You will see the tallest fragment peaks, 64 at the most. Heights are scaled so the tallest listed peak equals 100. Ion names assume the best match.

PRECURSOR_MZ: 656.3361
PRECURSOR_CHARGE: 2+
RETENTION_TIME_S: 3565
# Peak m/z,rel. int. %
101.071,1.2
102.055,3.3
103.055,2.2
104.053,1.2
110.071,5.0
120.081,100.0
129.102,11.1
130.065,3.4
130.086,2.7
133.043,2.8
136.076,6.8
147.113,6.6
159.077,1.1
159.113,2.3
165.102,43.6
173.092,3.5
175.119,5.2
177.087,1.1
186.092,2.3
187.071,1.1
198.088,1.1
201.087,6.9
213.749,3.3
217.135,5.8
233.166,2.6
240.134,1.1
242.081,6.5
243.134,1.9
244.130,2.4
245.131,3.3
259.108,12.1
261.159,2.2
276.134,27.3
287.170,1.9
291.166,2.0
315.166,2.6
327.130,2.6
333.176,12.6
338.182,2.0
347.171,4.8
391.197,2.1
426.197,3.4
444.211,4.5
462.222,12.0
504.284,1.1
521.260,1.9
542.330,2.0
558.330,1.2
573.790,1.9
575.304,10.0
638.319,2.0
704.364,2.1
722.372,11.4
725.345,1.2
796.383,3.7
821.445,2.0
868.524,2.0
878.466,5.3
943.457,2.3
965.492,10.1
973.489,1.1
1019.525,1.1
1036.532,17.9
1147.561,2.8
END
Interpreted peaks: y1 = 147.113, y3 = 333.176, y4 = 462.222, y5 = 575.304, y6 = 722.372, y7 = 821.445, y8 = 878.466, y9 = 965.492, y10 = 1036.532, b2 = 276.134, b3 = 347.171, y1-18 = 129.102, y1-17 = 130.086, y3-18 = 315.166, y4-18 = 444.211, y6-18 = 704.364, y11-18^2+ = 573.790, b2-17 = 259.108, int(AS) = 159.077, int(EG) = 187.071, int(FL-28) = 233.166, int(LE) = 243.134, int(SGV) = 244.130, int(FL) = 261.159, int(SGVF) = 391.197, imm(Q) = 101.071, imm(E) = 102.055, imm(F) = 120.081
Leading candidate: FQASGVFLEGEK 99%
Formula: C60H90N14O19
Theoretical neutral mass: 1310.6507 Da
Precursor error: +5.3 ppm
Bond coverage: 9 of 11
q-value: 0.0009
From protein: Profilin (DPMN_048050, A0A9D4I3M4)
Residues: 63-74
Organism: Dreissena polymorpha
Measured neutral mass: 1310.658 Da
Residues whose order the peaks leave open: F1-Q2, G10-E11

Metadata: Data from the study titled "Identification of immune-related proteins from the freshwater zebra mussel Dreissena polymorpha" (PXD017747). Taxon: Dreissena polymorpha. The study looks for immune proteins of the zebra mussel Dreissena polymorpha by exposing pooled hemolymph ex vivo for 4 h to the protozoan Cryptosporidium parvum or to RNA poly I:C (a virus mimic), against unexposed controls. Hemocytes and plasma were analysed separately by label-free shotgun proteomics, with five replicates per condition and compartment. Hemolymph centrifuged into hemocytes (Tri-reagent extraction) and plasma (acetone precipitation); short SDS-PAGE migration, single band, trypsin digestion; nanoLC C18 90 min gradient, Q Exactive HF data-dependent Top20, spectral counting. Digestion was done with trypsin. Data were collected on Q Exactive HF.